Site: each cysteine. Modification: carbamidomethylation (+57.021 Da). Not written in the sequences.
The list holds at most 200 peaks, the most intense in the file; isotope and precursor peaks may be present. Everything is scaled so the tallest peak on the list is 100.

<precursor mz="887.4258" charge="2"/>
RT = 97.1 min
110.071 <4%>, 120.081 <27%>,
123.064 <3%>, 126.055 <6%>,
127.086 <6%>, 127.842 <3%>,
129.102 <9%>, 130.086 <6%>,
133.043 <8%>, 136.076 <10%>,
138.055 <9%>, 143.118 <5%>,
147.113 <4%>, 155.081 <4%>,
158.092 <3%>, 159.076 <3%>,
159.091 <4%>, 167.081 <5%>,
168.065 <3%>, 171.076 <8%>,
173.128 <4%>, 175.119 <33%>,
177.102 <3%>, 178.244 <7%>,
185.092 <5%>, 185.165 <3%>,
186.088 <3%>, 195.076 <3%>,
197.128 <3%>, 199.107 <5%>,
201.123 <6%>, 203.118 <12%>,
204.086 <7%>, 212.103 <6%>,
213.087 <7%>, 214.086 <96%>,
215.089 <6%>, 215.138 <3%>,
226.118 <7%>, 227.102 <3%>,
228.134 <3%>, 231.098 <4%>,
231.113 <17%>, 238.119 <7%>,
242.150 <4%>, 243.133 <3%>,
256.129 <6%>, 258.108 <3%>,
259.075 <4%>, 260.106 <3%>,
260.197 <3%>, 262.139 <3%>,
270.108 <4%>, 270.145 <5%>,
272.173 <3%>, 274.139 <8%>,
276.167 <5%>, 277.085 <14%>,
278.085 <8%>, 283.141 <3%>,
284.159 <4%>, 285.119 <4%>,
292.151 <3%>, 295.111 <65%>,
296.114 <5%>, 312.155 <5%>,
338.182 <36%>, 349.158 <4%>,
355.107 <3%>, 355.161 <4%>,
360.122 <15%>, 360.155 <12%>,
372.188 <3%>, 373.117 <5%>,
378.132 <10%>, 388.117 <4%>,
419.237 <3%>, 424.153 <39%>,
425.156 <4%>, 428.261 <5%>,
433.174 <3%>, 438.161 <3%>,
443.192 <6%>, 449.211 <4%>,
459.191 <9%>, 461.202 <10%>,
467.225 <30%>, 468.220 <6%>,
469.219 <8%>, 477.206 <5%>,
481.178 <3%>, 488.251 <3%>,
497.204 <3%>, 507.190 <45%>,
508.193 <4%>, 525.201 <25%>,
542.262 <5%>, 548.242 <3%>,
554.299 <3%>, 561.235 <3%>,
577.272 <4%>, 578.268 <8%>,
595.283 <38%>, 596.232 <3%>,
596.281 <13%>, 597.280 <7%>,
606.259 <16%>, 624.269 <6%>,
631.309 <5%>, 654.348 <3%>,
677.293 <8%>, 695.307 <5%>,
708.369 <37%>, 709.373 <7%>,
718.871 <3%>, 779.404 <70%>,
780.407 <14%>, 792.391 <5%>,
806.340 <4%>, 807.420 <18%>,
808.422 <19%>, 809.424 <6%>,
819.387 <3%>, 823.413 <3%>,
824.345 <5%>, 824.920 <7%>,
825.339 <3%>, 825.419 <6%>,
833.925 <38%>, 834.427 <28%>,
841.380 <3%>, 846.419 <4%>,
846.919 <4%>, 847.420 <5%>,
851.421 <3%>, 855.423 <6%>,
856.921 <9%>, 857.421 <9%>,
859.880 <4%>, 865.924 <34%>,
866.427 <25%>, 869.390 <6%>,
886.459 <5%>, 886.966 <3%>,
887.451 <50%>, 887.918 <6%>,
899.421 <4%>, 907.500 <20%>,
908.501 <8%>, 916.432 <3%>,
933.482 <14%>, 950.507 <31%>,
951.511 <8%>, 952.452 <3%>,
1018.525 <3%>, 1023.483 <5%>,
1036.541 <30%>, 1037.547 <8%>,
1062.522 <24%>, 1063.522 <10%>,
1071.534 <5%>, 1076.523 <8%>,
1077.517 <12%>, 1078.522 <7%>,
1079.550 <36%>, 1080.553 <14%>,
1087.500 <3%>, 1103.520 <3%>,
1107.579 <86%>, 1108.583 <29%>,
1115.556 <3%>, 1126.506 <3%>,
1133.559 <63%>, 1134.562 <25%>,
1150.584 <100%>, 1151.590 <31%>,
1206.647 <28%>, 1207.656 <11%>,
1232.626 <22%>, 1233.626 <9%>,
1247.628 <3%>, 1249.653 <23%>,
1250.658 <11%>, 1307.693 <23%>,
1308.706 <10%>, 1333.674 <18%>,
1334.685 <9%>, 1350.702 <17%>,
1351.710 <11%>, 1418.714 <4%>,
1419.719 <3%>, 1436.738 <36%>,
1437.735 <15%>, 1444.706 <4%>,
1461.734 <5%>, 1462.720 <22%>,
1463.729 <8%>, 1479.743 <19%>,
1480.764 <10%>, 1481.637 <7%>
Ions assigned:
ion	m/z
y1 +R	175.119
y2 +Y	338.182
y3 +E	467.225
y4 +Q	595.283
y5 +L	708.369
y6 +A	779.404
y7 +K[Carbamyl]	950.507
y8 +E	1079.550
y9 +A	1150.584
y10 +V	1249.653
y11 +T	1350.702
y12 +E	1479.743
b2 +FM[Oxidation]	295.111
b3 +E	424.153
b4 +T	525.201
b5 +V	624.269
b6 +A	695.307
b7 +E	824.345
y1-NH3	158.092
y3-H2O	449.211
y4-H2O	577.272
y7-NH3	933.482
y8-NH3	1062.522
y9-NH3	1133.559
y10-NH3	1232.626
y11-NH3	1333.674
y12-H2O	1461.734
y12-NH3	1462.720
b2-CH4SO	231.113
b3-CH4SO	360.155
b4-CH4SO	461.202
b4-H2O	507.190
b5-H2O	606.259
b6-CH4SO	631.309
b6-H2O	677.293
b7-H2O	806.340
a4	497.204
precursor-CH4SO^2	855.423
int TV-CO	173.128
int TV	201.123
int ET-H2O	213.087
int ET	231.098
int LQ	242.150
int QE	258.108
int M[Oxidation]E-H2O	259.075
int M[Oxidation]E	277.085
int M[Oxidation]ET-H2O	360.122
int AEK[Carbamyl]	372.188
int M[Oxidation]ET	378.132
imm F	120.081
imm Y	136.076
b2+i	296.114
b3+i	425.156
b4-H2O+i	508.193
y4+i	596.281
y4+2i	597.280
y5+i	709.373
y6+i	780.407
y7+i	951.511
y8-NH3+i	1063.522
y8+i	1080.553
y9-NH3+i	1134.562
y9+i	1151.590
y10-NH3+i	1233.626
y10+i	1250.658
y11-NH3+i	1334.685
y11+i	1351.710
y12-NH3+i	1463.729
Best candidate: FM[Oxidation]ETVAEK[Carbamyl]ALQEYR
How sure: fairly high
Could also be: -
Mods: oxidation on M2 and carbamylation on K8; Chemical formula: C77H120N20O26S; Precursor mass error: -1.9 ppm; Matched intensity: 52%; Protein's organism: Homo sapiens; Stretches of unproven order: F1-M2

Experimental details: Sample origin: Homo sapiens. The sample: material: intervertebral disc; extract: 4M guanidine hydrochloride extract, tryptic peptides; fraction: high pH reversed-phase fraction 2. Proteins were subjected to digestion with trypsin. Instrument and fragmentation method: Orbitrap Fusion Lumos, HCD.